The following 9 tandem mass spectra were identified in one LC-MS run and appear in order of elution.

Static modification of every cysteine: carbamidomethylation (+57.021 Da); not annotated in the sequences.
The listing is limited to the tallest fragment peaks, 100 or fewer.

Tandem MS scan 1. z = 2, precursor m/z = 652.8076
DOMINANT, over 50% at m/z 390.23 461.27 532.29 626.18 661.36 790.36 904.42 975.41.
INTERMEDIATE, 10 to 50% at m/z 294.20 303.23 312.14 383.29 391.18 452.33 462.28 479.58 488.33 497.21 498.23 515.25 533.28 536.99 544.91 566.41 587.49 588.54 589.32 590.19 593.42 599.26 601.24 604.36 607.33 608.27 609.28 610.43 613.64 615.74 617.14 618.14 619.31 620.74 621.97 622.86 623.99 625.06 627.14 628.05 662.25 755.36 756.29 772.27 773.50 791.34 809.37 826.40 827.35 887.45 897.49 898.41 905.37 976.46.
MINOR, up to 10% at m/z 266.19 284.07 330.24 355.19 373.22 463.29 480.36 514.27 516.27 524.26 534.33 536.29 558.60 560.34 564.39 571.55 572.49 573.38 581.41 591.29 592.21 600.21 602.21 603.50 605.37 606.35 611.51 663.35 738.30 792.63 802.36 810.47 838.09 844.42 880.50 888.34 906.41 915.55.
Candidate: ESIANEEAASQR
Conf.: confident
Lower-ranked matches: nothing close
Calculated monoisotopic mass: 1303.6004 Da | Residues whose order the peaks leave open: E1-S2, Q11-R12
Interpreted peaks:
390.23  y3
461.27  y4
532.29  y5
661.36  y6
904.42  y8
790.36  y7
975.41  y9
544.91  y10 2+
905.37  y8 isotope
662.25  y6 isotope
791.34  y7 isotope
826.40  b8-H2O
533.28  y5 isotope
312.14  b3-H2O
976.46  y9 isotope
755.36  b7-H2O
383.29  b4-H2O
488.33  y9 2+
462.28  y4 isotope
498.23  b5-NH3
391.18  y3 isotope
515.25  b5
303.23  y2
497.21  b5-H2O
514.27  y5-H2O
373.22  a4 or y3-NH3
330.24  b3
844.42  b8
516.27  b5 isotope

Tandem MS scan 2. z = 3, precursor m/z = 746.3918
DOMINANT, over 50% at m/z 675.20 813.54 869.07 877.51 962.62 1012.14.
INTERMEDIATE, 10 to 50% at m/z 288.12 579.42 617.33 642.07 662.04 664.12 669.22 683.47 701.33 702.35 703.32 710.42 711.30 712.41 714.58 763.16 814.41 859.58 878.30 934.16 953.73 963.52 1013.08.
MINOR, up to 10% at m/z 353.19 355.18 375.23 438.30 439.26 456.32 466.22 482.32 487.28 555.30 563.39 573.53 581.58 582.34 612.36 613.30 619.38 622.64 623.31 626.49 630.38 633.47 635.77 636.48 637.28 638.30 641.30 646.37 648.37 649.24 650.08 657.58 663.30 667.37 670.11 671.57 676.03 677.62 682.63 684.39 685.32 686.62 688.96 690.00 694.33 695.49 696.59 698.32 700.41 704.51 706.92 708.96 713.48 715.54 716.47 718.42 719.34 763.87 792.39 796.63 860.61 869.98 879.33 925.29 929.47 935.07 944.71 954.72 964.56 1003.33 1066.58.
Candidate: TLVGLQTTTANAHHTQTSTVR
Conf.: confident
Lower-ranked matches: nothing close
Calculated monoisotopic mass: 2236.1560 Da | Residues whose order the peaks leave open: T1-L2, A10-A12, T15-Q16, T17-S18, T19-R21
Interpreted peaks:
962.62  y18 2+
675.20  y19 3+
1012.14  y19 2+
877.51  y16 2+
813.54  y15 2+
763.16  y14 2+
712.41  y13 2+
934.16  y17 2+
642.07  y18 3+
662.04  y12 2+
714.58  b14-H2O 2+
466.22  b5-H2O
375.23  y3
792.39  y7
563.39  y5
929.47  y8
612.36  b6
1066.58  y9

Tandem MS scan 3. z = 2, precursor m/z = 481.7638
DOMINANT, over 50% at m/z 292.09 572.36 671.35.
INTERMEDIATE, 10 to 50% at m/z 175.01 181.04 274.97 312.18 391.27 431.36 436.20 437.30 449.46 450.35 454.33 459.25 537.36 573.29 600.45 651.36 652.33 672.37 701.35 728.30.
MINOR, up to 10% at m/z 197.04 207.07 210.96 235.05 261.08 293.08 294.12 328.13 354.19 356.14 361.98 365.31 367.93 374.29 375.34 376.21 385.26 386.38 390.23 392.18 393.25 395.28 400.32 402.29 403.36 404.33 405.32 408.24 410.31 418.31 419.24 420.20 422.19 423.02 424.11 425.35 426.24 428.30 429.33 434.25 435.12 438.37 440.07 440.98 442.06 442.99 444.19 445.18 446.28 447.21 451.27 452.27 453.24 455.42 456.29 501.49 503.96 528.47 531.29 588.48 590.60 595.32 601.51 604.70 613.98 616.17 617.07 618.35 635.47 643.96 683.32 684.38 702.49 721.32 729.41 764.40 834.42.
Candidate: YQVIFHR
Conf.: confident
Lower-ranked matches: nothing close
Calculated monoisotopic mass: 961.5134 Da | Residues whose order the peaks leave open: none
Interpreted peaks:
671.35  y5
572.36  y4
292.09  b2
391.27  b3
651.36  b5
672.37  y5 isotope
459.25  y3
573.29  y4 isotope
312.18  y2
652.33  b5 isotope
175.01  y1
392.18  b3 isotope
400.32  y6 2+

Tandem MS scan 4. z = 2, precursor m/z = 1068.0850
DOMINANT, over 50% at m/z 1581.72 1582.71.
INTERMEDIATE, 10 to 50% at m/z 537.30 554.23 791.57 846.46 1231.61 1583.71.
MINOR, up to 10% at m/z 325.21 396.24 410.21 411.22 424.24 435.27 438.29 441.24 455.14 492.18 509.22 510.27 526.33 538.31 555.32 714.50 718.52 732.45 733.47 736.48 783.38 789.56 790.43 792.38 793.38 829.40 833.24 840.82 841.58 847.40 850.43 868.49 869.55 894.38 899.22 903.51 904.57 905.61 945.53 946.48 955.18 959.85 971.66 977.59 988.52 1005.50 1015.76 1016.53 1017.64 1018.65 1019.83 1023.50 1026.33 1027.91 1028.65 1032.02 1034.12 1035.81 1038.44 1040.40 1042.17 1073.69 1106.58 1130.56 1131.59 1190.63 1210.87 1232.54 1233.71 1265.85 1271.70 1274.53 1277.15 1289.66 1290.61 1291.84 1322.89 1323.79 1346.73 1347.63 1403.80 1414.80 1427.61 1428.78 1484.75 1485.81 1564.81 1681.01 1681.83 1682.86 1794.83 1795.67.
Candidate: AGVINVPGPVTGGAVGGPFNNLK
Conf.: confident
Lower-ranked matches: nothing close
Calculated monoisotopic mass: 2134.1535 Da | Residues whose order the peaks leave open: A1-I4, P9-V10, P18-K23
Interpreted peaks:
1581.72  y17
1582.71  y17 isotope
791.57  y17 2+
846.46  y8
554.23  b6
1231.61  y13
537.30  b6-NH3 or y11 2+
1232.54  y13 isotope
1130.56  y12
945.53  y9
1289.66  b15
847.40  y8 isotope
1427.61  y15
1564.81  y17-NH3
1131.59  y12 isotope
438.29  b5-NH3
1428.78  y15 isotope
904.57  b10
555.32  b6 isotope
946.48  y9 isotope
1190.63  b14
526.33  a6
1794.83  y19
1290.61  b15 isotope
1681.83  y18 isotope
1484.75  y16
1795.67  y19 isotope
1681.01  y18
455.14  b5
789.56  y7
732.45  y6
905.61  b10 isotope
1403.80  b17
1005.50  b11
829.40  y8-NH3
988.52  b11-NH3
1016.53  y10
1346.73  b16

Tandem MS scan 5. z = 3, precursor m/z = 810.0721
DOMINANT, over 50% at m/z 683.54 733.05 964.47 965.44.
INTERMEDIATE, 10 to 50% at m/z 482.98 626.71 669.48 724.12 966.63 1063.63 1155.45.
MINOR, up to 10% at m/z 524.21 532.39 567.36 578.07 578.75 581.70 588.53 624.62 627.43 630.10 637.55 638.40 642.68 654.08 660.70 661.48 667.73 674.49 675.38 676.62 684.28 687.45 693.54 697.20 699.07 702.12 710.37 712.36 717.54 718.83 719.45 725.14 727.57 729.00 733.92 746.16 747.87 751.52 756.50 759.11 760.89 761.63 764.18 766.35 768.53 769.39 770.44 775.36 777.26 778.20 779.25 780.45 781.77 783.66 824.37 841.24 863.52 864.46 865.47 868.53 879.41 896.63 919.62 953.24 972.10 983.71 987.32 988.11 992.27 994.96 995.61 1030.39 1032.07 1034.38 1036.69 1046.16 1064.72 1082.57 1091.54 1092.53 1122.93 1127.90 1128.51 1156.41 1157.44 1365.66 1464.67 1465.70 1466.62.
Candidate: AGLTLSGHEECPIVPVMLYDAR
Conf.: confident
Lower-ranked matches: nothing close
Calculated monoisotopic mass: 2427.1927 Da | Residues whose order the peaks leave open: A1-E10, P15-V16, M17-L18, Y19-R22
Interpreted peaks:
964.47  y8
733.05  b14 2+
683.54  b13 2+
965.44  y8 isotope
1155.45  b11
482.98  y8 2+
1063.63  y9
626.71  b12 2+
768.53  y6
1064.72  y9 isotope
637.55  y11 2+ or y5
1156.41  b11 isotope
953.24  b18 2+
1464.67  b14
1465.70  b14 isotope
995.61  b10
769.39  y6 isotope
524.21  y4
1365.66  b13

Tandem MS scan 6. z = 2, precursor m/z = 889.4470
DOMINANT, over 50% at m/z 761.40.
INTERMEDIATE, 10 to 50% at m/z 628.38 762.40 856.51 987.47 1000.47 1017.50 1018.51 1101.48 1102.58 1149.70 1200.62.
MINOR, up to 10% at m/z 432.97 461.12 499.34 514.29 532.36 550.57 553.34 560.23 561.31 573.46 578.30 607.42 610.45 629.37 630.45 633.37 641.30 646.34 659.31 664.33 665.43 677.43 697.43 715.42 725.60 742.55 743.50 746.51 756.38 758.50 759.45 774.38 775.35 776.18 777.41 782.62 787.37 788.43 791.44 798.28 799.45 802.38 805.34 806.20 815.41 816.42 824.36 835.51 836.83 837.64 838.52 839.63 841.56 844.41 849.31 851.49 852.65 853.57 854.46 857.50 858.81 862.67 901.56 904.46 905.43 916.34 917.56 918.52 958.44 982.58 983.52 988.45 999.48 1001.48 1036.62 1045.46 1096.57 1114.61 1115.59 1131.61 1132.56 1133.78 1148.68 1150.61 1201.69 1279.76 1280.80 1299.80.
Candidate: ESDFVVNILPGTEETK
Conf.: confident
Lower-ranked matches: nothing close
Calculated monoisotopic mass: 1776.8782 Da | Residues whose order the peaks leave open: E1-V5, T12-K16
Interpreted peaks:
761.40  y7
1101.48  y10
1017.50  b9
762.40  y7 isotope
1200.62  y11
856.51  y8-H2O
1000.47  b9-NH3
1102.58  y10 isotope
1018.51  b9 isotope
987.47  y9
560.23  b5-H2O
999.48  b9-H2O
664.33  y6
1001.48  b9-NH3 isotope
1201.69  y11 isotope
904.46  b8
461.12  b4-H2O
578.30  b5
988.45  y9 isotope
659.31  b6-H2O
774.38  b7-NH3
905.43  b8 isotope
1096.57  b10-H2O
1114.61  b10
607.42  y5
665.43  y6 isotope
561.31  b5-H2O isotope

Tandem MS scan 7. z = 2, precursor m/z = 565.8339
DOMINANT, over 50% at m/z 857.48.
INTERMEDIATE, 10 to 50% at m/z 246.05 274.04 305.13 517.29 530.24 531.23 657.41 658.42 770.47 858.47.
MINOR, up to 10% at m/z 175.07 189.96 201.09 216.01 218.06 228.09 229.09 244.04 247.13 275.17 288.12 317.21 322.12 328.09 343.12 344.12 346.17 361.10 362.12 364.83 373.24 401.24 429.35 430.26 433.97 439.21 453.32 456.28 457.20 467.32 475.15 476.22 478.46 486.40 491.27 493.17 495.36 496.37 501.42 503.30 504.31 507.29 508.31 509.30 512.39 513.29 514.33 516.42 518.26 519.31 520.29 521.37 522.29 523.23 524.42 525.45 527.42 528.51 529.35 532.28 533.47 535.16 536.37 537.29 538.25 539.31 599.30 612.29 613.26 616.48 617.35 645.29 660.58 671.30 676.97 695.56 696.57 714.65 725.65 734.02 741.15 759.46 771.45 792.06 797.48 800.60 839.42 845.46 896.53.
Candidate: CISLLNLVAK
Conf.: confident
Lower-ranked matches: nothing close
Calculated monoisotopic mass: 1129.6529 Da | Residues whose order the peaks leave open: C1-I2, L5-L7, A9-K10
Interpreted peaks:
857.48  y8
858.47  y8 isotope
246.05  a2
657.41  y6
274.04  b2
770.47  y7
658.42  y6 isotope
456.28  b4-H2O
361.10  b3
343.12  b3-H2O
771.45  y7 isotope
218.06  y2
201.09  y2-NH3
317.21  y3

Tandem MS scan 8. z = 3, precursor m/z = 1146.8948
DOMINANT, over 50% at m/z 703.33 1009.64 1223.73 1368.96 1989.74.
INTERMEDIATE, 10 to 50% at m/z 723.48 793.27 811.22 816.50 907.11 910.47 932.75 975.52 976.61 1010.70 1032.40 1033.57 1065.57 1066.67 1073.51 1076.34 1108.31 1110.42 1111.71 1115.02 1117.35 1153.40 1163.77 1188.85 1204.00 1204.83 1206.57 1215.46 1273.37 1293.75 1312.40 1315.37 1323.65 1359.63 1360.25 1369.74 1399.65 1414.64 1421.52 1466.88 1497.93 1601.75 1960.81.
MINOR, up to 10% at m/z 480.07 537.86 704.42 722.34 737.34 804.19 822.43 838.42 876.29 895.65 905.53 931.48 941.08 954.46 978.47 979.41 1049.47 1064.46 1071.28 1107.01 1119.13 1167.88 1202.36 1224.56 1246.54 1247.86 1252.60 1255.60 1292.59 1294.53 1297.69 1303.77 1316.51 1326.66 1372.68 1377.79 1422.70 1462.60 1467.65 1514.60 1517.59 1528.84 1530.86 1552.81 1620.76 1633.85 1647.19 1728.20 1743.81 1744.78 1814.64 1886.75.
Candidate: [-17.0265]-QMPAPDVATVAAASKPTPAVNENYTDIPVSNMR
Conf.: confident
Lower-ranked matches: nothing close
Calculated monoisotopic mass: 3437.6595 Da | Residues whose order the peaks leave open: Q1-A4, P5-V7, P16-T17, P18-V20, N21-E22, N23-Y24, P28-V29, S30-R33
Interpreted peaks:
703.33  y6
1368.96  b27 2+
1223.73  y23 2+
1009.64  y18 2+
1359.63  y26 2+ or b27-H2O 2+
1117.35  y20 2+
816.50  y7
1273.37  y24 2+
1312.40  b26 2+
975.52  b10-H2O
1206.57  b13
1293.75  b14
1601.75  b17-H2O
910.47  y16 2+
793.27  b8
1204.00  b24 2+
1032.40  y9
1323.65  y25 2+
1065.57  b22 2+
1421.52  b15 or y12-NH3
1466.88  b29 2+
1073.51  y19 2+
1033.57  y9 isotope
1064.46  b11
931.48  y8
1514.60  y29 2+
704.42  y6 isotope
722.34  b7
1633.85  y14-H2O
876.29  b9-H2O
1552.81  y13
1292.59  y11-NH3

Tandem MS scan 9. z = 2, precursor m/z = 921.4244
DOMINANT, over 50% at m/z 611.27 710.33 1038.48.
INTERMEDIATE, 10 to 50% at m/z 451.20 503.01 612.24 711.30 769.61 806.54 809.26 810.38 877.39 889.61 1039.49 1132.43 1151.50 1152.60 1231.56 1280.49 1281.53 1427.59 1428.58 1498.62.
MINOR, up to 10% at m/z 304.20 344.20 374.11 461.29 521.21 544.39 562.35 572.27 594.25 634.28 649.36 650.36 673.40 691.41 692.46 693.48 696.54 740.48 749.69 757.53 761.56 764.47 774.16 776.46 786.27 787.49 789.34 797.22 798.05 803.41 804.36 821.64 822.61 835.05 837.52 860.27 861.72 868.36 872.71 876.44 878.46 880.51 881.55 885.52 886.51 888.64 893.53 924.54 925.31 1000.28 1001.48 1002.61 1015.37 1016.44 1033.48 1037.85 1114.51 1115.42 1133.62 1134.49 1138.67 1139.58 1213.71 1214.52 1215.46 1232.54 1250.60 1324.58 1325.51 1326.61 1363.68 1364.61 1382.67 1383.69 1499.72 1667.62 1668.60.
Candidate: TELAM[+15.9949]ELNDVVCFER
Conf.: confident
Lower-ranked matches: nothing close
Calculated monoisotopic mass: 1840.8335 Da | Residues whose order the peaks leave open: T1-E2
Interpreted peaks:
611.27  y4
1038.48  y8
710.33  y5
1151.50  y9
809.26  y6
1039.49  y8 isotope
1280.49  y10
612.24  y4 isotope
1231.56  b11
1132.43  b10
711.30  y5 isotope
806.54  y13 2+
451.20  y3
810.38  y6 isotope
1152.60  y9 isotope
1428.58  y11 isotope
1498.62  y12
1427.59  y11
1281.53  y10 isotope
1033.48  b9
1214.52  b11-NH3
804.36  b7
1232.54  b11 isotope
691.41  b6
786.27  b7-H2O
594.25  y4-NH3
673.40  b6-H2O
1115.42  b10-NH3
924.54  y7
1499.72  y12 isotope
1667.62  b14
1016.44  b9-NH3
1114.51  b10-H2O
1133.62  b10 isotope
692.46  b6 isotope
1215.46  b11-NH3 isotope
1015.37  b9-H2O
344.20  b3
562.35  b5
304.20  y2

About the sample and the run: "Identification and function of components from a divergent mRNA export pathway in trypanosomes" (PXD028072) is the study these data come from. The specimen is from Trypanosoma cruzi Dm28c. Affinity-purified proteins were run into 4–12% NuPAGE gel, silver-stained, excised and digested in-gel with trypsin; peptides were analysed by nano LC-MS/MS on C18 with an Orbitrap (data-dependent CID). Sample conditions: strain: Dm28c; genotype: wild type. Enzyme used for proteolysis: trypsin. Instrument: LTQ Orbitrap XL ETD. Fragment m/z values are accurate only to about 0.5.